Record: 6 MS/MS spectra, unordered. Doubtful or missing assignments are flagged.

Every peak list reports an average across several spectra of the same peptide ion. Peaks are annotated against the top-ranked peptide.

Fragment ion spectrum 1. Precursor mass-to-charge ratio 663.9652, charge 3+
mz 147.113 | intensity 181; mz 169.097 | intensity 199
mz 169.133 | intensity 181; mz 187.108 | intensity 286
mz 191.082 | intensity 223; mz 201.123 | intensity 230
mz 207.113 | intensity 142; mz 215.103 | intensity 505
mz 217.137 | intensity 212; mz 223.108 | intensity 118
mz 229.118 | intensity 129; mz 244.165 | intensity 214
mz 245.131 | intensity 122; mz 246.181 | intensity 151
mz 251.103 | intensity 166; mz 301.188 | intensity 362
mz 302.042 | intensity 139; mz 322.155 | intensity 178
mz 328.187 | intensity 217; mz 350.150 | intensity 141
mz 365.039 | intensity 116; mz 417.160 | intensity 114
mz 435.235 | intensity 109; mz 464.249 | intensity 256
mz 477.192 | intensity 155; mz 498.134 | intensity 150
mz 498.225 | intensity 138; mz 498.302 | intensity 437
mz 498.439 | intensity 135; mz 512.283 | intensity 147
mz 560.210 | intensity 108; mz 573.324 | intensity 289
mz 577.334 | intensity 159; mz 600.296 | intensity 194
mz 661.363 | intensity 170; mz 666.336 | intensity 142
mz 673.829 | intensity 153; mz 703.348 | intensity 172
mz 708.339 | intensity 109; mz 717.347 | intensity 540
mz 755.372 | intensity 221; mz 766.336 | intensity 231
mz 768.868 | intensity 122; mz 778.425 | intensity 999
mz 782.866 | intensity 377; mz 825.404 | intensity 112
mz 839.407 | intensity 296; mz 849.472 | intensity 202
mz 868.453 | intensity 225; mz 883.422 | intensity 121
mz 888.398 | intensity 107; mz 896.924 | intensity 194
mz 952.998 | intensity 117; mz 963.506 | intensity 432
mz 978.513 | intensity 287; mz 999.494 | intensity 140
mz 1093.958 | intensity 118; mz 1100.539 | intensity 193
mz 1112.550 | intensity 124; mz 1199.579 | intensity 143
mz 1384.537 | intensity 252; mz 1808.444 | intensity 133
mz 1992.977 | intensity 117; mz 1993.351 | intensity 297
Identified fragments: 147.113 -> y1 +K, 246.181 -> y2 +V, 512.283 -> y4 +HE, 755.372 -> y6 +NE, 868.453 -> y7 +L, 999.494 -> y8 +M, 1100.539 -> y9 +T
Interpretation: [+42.0106]-MS[+79.9663]AEHVLTMLNEHEVK [90%]

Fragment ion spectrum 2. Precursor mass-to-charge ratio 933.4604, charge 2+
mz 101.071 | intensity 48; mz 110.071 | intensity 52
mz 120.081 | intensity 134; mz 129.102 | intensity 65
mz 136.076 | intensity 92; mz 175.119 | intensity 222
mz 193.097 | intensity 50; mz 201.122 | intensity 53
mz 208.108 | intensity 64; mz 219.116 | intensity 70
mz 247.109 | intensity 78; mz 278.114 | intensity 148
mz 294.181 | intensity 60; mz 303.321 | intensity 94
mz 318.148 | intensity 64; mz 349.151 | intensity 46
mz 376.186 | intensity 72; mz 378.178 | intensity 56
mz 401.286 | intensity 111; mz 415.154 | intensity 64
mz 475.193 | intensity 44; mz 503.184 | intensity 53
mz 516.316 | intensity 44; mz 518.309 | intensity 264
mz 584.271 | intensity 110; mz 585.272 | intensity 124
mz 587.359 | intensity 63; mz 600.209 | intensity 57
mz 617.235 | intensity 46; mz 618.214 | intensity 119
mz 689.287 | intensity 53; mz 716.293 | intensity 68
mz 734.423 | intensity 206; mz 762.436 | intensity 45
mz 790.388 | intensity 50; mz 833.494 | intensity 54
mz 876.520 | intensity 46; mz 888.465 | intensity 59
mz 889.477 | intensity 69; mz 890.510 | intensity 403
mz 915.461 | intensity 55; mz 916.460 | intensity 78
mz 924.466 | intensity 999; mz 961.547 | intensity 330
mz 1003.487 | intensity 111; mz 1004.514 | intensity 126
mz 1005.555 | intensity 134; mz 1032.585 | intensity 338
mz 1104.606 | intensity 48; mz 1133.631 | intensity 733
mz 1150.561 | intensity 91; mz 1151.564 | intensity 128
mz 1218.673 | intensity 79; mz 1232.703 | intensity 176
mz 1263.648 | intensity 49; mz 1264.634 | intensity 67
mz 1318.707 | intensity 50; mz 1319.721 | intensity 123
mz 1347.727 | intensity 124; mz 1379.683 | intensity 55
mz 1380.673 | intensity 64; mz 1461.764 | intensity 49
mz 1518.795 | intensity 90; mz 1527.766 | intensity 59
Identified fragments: 175.119 -> y1 +R, 518.309 -> y4 +PFV, 762.436 -> y6 +MI, 1218.673 -> y10, 1319.721 -> y11 +T, 584.271 -> b6-CH4SO, 924.466 -> precursor-H2O++, 318.148 -> int(M[+15.9949]GL), 120.081 -> imm. F
Interpretation: NDM[+15.9949]GLTN[+0.9840]VEIMIPFVR [90%]

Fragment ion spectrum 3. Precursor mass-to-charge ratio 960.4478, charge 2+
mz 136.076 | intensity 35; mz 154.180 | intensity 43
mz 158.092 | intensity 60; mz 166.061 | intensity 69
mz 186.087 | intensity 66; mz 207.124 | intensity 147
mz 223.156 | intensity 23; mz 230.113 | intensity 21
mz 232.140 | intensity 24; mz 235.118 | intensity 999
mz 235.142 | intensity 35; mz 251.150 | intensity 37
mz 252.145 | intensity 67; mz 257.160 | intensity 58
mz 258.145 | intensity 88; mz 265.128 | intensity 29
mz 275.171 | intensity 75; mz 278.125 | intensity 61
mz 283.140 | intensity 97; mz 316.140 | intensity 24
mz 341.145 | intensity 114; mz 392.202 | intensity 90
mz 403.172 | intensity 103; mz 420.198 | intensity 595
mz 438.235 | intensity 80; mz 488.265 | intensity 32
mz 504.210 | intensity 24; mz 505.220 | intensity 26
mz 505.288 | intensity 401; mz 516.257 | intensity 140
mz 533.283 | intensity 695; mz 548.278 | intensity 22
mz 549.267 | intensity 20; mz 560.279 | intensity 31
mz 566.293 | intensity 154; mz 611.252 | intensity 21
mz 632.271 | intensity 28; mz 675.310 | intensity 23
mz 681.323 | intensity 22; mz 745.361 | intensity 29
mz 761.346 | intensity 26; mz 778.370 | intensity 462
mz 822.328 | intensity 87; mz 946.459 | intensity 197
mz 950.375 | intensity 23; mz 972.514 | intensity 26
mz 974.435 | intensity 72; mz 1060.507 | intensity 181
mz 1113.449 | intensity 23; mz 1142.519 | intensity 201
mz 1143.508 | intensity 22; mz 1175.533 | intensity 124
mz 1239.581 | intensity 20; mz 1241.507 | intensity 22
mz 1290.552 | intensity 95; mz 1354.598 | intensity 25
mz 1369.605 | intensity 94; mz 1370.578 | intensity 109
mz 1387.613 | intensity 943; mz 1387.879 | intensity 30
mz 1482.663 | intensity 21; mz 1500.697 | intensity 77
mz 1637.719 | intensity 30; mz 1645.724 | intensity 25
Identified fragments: 275.171 -> y2 +QK, 438.235 -> y3 +Y, 566.293 -> y4 +Q, 681.323 -> y5 +D, 778.370 -> y6 +P, 946.459 -> y8 +PA, 1060.507 -> y9 +N, 1175.533 -> y10 +D, 1290.552 -> y11 +N[+0.9840], 1387.613 -> y12 +P, 1500.697 -> y13 +L, 186.087 -> b2 +NA, 283.140 -> b3 +P, 420.198 -> b4 +H, 533.283 -> b5 +L, 745.361 -> b7 +PN[+0.9840], 974.435 -> b9 +DN, 1142.519 -> b11 +PA, 1239.581 -> b12 +P, 1354.598 -> b13 +D, 1482.663 -> b14 +Q, 1645.724 -> b15 +Y, 257.160 -> y2-H2O, 258.145 -> y2-NH3, 548.278 -> y4-H2O, 549.267 -> y4-NH3, 761.346 -> y6-NH3, 1369.605 -> y12-H2O, 1370.578 -> y12-NH3, 265.128 -> b3-H2O, 403.172 -> b4-NH3, 516.257 -> b5-NH3, 158.092 -> a2, 392.202 -> a4, 505.288 -> a5, 207.124 -> int(PH-CO), 223.156 -> int(HL-CO), 235.118 -> int(PH), 251.150 -> int(HL), 341.145 -> int(PDQ), 504.210 -> int(PDQY), 560.279 -> int(PHLPN[+0.9840]), 632.271 -> int(PDQYQ), 675.310 -> int(PHLPN[+0.9840]D), 136.076 -> imm. Y, 1143.508 -> b11 isotope
Interpretation: NAPHLPN[+0.9840]DNPAPDQYQK [99%]

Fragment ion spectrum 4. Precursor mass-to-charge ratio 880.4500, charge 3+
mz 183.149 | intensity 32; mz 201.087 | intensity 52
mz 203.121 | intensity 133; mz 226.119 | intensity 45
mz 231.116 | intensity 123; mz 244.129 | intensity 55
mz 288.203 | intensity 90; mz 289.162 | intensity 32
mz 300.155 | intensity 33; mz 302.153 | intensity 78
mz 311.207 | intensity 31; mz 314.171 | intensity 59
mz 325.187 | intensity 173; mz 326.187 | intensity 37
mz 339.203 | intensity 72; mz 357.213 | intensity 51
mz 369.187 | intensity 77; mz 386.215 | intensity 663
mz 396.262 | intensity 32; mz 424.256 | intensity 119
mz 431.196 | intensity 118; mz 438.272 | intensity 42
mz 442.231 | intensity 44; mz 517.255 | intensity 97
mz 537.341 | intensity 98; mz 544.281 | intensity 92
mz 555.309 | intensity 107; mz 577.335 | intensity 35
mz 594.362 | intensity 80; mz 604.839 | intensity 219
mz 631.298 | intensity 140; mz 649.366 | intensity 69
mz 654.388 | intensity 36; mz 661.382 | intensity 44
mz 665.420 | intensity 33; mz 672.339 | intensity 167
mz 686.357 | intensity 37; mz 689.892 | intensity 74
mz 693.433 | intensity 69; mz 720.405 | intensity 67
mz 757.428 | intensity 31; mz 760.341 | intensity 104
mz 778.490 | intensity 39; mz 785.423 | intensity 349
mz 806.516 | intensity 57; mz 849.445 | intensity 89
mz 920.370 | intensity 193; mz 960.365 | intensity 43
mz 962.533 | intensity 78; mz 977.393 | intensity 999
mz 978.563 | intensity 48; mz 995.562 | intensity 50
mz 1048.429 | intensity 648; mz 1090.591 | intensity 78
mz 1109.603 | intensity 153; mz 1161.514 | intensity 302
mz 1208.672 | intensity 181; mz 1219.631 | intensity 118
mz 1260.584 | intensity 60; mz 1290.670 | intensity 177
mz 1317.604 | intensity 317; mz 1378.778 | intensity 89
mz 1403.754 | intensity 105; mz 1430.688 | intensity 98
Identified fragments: 289.162 -> y3 +GGR, 386.215 -> y4 +P, 517.255 -> y5 +M, 631.298 -> y6 +N, 760.341 -> y7 +E, 920.370 -> y8 +C[+57.0215], 977.393 -> y9 +G, 1048.429 -> y10 +A, 1161.514 -> y11 +L, 1260.584 -> y12 +V, 1317.604 -> y13 +G, 1430.688 -> y14 +I, 231.116 -> b2 +MV, 302.153 -> b3 +A, 431.196 -> b4 +E, 544.281 -> b5 +L, 672.339 -> b6 +Q, 785.423 -> b7 +L, 995.562 -> b9 +PI, 369.187 -> y4-NH3, 960.365 -> y9-NH3, 203.121 -> a2, 757.428 -> a7, 201.087 -> int(AE), 300.155 -> int(VAE), 314.171 -> int(AEL), 339.203 -> int(QLP), 442.231 -> int(AELQ)
Interpretation: MVAELQLPIN[+0.9840]VIGVLAGC[+57.0215]ENMPGGR [99%]

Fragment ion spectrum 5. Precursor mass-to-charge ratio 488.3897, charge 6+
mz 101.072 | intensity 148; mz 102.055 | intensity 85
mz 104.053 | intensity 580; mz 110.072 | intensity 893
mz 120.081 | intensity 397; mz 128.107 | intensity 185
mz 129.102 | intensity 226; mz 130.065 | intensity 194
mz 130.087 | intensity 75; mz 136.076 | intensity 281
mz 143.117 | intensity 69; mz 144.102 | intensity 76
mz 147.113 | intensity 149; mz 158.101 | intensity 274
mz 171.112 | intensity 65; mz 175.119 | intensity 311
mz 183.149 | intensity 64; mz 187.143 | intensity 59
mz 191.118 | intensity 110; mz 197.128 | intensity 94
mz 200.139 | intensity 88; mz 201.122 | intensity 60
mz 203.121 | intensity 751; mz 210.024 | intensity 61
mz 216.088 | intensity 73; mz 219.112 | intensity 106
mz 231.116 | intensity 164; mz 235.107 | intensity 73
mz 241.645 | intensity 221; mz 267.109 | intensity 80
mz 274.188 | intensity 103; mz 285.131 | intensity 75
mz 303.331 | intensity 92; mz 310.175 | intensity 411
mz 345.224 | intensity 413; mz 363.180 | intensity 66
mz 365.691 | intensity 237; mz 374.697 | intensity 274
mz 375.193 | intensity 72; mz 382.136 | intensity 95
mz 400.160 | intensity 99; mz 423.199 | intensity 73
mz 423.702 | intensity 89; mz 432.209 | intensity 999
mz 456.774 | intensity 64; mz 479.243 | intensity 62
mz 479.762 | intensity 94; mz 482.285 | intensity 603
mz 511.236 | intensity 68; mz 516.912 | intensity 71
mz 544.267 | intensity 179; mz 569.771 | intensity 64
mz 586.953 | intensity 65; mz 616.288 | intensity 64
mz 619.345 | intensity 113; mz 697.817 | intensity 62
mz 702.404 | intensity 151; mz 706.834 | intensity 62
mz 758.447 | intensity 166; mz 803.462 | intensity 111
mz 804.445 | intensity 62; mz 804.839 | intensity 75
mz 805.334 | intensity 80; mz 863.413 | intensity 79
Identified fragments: 175.119 -> y1 +R, 274.188 -> y2 +V, 345.224 -> y3 +A, 482.285 -> y4 +H, 241.645 -> y4++, 619.345 -> y5 +H, 310.175 -> y5++, 374.697 -> y6++ +E, 863.413 -> y7 +D, 432.209 -> y7++, 516.912 -> y13+++, 231.116 -> b2 +MV, 365.691 -> y6-H2O++, 544.267 -> y9-NH3++, 203.121 -> a2, 143.117 -> int(AV-CO), 171.112 -> int(AV), 267.109 -> int(EH), 285.131 -> int(FH), 382.136 -> int(DEH), 400.160 -> int(DFH), 101.072 -> imm. Q, 102.055 -> imm. E, 104.053 -> imm. M, 110.072 -> imm. H, 120.081 -> imm. F, 136.076 -> imm. Y, 375.193 -> y6++ isotope
Interpretation: MVDFHGWM[+15.9949]M[+15.9949]PLHYGSQIDEHHAVR [80%]

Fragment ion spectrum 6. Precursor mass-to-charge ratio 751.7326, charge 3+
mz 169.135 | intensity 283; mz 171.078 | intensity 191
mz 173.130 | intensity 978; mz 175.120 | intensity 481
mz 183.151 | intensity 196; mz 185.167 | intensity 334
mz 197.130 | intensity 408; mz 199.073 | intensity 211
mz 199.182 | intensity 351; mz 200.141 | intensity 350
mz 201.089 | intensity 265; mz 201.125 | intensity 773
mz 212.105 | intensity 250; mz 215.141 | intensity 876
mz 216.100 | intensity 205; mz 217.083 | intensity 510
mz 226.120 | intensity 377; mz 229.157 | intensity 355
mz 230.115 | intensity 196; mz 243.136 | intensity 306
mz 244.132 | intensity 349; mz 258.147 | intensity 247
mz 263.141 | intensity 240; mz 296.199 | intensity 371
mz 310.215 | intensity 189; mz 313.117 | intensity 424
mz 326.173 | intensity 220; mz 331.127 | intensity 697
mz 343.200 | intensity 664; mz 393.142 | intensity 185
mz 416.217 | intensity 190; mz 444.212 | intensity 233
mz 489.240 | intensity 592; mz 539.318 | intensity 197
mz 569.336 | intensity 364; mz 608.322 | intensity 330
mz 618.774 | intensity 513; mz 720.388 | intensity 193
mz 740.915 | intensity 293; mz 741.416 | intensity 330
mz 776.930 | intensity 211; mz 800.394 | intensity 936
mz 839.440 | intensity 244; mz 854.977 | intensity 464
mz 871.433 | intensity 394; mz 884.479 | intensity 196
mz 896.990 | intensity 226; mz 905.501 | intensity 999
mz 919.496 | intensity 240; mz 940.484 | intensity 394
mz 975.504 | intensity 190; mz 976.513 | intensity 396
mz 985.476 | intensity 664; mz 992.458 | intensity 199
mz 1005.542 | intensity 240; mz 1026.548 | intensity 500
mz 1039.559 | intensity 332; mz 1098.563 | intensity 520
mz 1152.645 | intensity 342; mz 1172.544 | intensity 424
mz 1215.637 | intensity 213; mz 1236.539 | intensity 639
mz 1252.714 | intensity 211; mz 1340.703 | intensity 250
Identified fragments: 175.120 -> y1 +R, 489.240 -> y4 +EQG, 800.394 -> y7 +PVD, 871.433 -> y8 +A, 985.476 -> y9 +N, 1098.563 -> y10 +L, 1340.703 -> y12 +NK, 720.388 -> y13++ +V, 776.930 -> y14++ +I, 854.977 -> y16++ +GV, 905.501 -> y17++ +T, 217.083 -> b2 +N[+0.9840]T, 331.127 -> b3 +N, 444.212 -> b4 +I, 896.990 -> y17-NH3++, 199.073 -> b2-H2O, 313.117 -> b3-H2O, 416.217 -> a4, 258.147 -> int(TGV)
Interpretation: N[+0.9840]TNITGVIVNKLNAPVDEQGR [60%]; else NTN[+0.9840]ITGVIVNKLNAPVDEQGR [35%]

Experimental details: The sample was sourced from Escherichia coli. The technique used to fragment the peptides was HCD.